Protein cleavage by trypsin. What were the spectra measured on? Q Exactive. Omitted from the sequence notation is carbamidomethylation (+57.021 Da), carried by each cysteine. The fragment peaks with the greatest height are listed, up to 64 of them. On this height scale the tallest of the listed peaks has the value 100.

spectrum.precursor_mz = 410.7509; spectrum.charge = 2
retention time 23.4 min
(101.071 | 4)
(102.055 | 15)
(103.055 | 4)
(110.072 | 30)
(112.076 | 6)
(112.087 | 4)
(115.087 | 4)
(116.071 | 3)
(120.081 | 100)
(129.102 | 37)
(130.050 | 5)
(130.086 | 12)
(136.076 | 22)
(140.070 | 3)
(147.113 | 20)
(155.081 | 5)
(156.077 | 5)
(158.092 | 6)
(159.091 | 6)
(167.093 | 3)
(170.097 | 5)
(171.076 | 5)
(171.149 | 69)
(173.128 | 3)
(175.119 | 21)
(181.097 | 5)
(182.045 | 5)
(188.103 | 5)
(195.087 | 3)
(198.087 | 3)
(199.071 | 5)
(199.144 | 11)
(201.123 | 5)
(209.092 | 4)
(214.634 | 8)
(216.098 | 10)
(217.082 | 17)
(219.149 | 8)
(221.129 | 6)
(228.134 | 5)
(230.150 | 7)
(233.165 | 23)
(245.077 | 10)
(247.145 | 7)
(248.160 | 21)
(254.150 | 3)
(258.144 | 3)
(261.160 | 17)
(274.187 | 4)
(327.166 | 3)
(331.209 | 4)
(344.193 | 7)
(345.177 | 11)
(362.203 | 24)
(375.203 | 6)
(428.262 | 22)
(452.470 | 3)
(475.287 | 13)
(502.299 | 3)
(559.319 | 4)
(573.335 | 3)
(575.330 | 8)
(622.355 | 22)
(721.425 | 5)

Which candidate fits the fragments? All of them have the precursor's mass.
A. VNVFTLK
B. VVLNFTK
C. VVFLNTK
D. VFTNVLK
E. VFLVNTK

Option C: VVFLNTK. Match counts for b and y ions: 2 for A, 6 for B, 8 for C, 3 for D and 6 for E.

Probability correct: 99%
Peaks accounted for:
- imm(F), 120.08
- a2+, 171.15
- y1-H2O+, 129.10
- y3+, 362.20
- internal FL-CO, 233.17
- y5+, 622.36
- y2+, 248.16
- y1+, 147.11
- internal FL, 261.16
- y4+, 475.29
- y1-NH3+, 130.09
- b2+, 199.14
- y3-NH3+, 345.18
- internal NT, 216.10
- internal VF-CO, 219.15
- internal VF, 247.15
- y3-H2O+, 344.19
- y2-H2O+, 230.15
- internal FLN, 375.20
- internal NT-CO, 188.10
- internal LN, 228.13
- y6+, 721.43
- b5+, 573.34
- internal NT-H2O, 198.09